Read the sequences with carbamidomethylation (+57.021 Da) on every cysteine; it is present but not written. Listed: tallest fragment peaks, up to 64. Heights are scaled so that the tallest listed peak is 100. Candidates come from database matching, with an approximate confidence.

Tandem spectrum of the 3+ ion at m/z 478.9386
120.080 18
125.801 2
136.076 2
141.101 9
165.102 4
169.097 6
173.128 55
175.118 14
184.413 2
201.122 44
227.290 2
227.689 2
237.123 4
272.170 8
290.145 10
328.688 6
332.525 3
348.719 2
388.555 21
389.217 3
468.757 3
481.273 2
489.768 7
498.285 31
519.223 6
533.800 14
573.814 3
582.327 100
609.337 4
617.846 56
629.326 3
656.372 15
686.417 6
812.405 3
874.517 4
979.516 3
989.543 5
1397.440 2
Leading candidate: SLAPAPLRPLEDR
Match confidence: 0.99
Could also be: nothing close
Mods: none | Precursor error: -3.5 ppm | Intensity explained: 78% | Cleavages seen: 7 of 12 | From protein: G-protein-signaling modulator 3 (GPSM3, Q9Y4H4) | Position in protein: 92-104 | Precursor neutral mass: 1433.794 Da | Cleavage: one end was not made by the enzyme | Residues whose order the peaks leave open: S1-L2, P6-R8, P9-E11
Peaks accounted for:
ion	m/z
internal AP-CO	141.10
internal AP	169.10
a2	173.13
y1	175.12
b2	201.12
y2	290.15
y10³⁺	388.56
y8-NH3²⁺	489.77
y8²⁺	498.29
y9²⁺	533.80
y10-NH3²⁺	573.81
y10²⁺	582.33
y11-NH3²⁺	609.34
y11²⁺	617.85
y5	629.33

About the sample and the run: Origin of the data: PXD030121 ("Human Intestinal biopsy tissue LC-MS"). The origin of the sample is Homo sapiens. Conditions of this sample: material: colon biopsy tissue; clinical group: severe ulcerative colitis; treatment: none (no infliximab history). The enzyme used for digestion was trypsin. The mass spectrometer used was Orbitrap Exploris 480, with HCD as the fragmentation method.